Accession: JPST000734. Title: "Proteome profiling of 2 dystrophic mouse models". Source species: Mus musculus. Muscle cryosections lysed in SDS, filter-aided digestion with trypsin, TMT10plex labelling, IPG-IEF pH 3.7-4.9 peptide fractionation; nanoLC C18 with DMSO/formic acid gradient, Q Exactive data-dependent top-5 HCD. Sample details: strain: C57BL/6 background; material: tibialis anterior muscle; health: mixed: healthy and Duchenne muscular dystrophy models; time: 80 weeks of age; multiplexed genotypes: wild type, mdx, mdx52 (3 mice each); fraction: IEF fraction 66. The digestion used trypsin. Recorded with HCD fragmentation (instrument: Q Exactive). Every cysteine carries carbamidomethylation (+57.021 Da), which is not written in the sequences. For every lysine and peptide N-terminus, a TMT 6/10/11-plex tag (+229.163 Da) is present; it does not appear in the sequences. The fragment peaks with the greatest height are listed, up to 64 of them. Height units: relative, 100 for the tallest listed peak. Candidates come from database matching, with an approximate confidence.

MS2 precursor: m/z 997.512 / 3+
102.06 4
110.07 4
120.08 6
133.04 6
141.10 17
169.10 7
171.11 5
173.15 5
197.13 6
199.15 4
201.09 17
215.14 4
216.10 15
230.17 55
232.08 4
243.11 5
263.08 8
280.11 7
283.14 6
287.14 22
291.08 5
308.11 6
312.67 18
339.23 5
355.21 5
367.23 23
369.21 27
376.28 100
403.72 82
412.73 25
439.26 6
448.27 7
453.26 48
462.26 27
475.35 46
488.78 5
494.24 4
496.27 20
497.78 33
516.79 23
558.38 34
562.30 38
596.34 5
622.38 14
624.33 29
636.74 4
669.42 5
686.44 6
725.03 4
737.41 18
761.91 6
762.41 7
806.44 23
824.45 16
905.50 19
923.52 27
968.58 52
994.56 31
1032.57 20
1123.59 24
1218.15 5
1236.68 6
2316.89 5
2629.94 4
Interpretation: HEQLSVAEITNACFEPANQM[Oxidation]VK [almost certain]
Calculated monoisotopic mass: 2989.5043 Da
Explained intensity: 94%
Bond coverage: 14 of 21
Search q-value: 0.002
Order taken from the database: T10-A12, C13-E15, P16-Q19
Fragment annotation: immonium E (102.06), immonium H (110.07), immonium F (120.08), immonium C(cam) (133.04), int PA-CO (141.10), int PA (169.10), int VA (171.11), int IT-H2O (197.13), int AE (201.09), int IT (215.14), int TN (216.10), intact tag (230.17), int AC (232.08), int NQ (243.11), int CF-CO (280.11), int PAN (283.14), int TNA (287.14), int CF (308.11), b3^2 (312.67), a1 (339.23), b1 (367.23), b4^2 (369.21), y1 (376.28), b5-H2O^2 (403.72), b5^2 (412.73), b6-H2O^2 (453.26), b6^2 (462.26), y2 (475.35), b7-H2O^2 (488.78), b2 (496.27), b7^2 (497.78), y7^2 (516.79), y3-CH4SO (558.38), b8^2 (562.30), a3 (596.34), y3 (622.38), b3 (624.33), y4-CH4SO (686.44), b4 (737.41), b12^2 (761.91), b12^2 M+1 (762.41), b5-H2O (806.44), b5 (824.45), b6-H2O (905.50), b6 (923.52), y7-CH4SO (968.58), b7 (994.56), y7 (1032.57), b8 (1123.59), b9 (1236.68)